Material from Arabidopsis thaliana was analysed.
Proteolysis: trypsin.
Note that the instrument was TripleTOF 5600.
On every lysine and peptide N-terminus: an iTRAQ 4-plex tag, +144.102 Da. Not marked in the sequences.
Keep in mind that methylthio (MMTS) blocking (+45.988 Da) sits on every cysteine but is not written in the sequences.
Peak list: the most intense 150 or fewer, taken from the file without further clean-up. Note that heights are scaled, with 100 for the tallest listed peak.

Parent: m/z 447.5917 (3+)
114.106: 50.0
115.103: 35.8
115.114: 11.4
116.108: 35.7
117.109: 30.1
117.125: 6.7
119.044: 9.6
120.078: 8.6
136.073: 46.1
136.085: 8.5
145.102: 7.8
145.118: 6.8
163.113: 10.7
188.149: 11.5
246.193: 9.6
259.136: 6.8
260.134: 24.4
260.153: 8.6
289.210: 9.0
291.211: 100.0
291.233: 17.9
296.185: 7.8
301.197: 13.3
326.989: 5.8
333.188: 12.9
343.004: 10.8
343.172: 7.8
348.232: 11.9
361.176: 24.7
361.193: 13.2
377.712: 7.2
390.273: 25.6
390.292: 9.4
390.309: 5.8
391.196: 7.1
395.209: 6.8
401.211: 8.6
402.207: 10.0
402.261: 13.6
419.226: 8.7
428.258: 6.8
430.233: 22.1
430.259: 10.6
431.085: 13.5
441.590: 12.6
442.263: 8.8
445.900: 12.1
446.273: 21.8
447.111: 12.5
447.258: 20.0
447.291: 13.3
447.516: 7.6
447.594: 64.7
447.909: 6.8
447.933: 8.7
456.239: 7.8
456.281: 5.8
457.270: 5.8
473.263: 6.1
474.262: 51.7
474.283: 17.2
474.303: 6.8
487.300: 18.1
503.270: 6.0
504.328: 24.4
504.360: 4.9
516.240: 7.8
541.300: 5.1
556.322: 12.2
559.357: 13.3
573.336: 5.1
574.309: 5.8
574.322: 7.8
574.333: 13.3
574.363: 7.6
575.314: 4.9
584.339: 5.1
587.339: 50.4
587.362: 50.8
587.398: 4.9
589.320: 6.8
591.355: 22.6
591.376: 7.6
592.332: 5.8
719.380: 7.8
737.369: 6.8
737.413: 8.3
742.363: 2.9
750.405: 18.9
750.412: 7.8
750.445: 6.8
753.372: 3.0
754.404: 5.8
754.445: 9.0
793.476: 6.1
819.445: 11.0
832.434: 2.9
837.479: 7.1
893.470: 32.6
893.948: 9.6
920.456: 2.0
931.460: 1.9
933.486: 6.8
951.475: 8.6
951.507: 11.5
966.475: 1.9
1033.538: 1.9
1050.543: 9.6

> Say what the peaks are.
291.211,y1 +K
504.328,y3 +NV
591.355,y4 +S
296.185,y4^2
754.404,y5 +Y
377.712,y5^2
260.134,b1 +D
361.176,b2 +T
474.262,b3 +L
587.362,b4 +L
750.412,b5 +Y
951.475,b7 +SN
1050.543,b8 +V
487.300,y3-NH3
573.336,y4-H2O
574.333,y4-NH3
343.172,b2-H2O
819.445,b6-H2O
933.486,b7-H2O
1033.538,b8-NH3
333.188,a2
559.357,a4
441.590,p-H2O^3
447.594,p^3
136.073,imm(Y)
114.106,reporter ion
115.103,reporter ion
115.114,reporter ion
116.108,reporter ion
117.109,reporter ion
447.933,p^3 iso1

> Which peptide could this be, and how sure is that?
DTLLYSNVK
P(correct): 99%

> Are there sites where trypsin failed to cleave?
It has none.

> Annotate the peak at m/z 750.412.
The ion b5 accounts for m/z 750.412: the first 5 residues (DTLLY), charge 1+.